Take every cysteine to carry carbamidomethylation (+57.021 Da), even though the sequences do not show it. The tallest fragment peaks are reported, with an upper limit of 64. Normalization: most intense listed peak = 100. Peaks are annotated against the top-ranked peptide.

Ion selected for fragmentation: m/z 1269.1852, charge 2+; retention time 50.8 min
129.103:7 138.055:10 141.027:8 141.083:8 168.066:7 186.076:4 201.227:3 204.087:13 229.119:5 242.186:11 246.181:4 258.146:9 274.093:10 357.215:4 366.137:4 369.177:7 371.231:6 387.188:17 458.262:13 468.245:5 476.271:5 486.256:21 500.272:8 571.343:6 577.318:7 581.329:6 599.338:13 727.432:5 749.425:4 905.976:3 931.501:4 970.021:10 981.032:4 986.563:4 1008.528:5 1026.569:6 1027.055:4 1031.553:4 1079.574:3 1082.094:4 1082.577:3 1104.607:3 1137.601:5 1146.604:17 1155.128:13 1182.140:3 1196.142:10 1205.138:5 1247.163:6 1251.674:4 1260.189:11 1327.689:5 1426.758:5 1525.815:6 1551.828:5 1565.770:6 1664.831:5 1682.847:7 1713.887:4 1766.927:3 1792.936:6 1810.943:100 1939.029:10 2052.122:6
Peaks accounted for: no ion series assigned
Candidate sequences: none found

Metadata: Sampled organism(s): Bos taurus. Conditions of this sample: strain: Holstein; material: rumen epithelium. Protease for the digest: trypsin. Mass spectrometer Q Exactive HF, fragmentation HCD.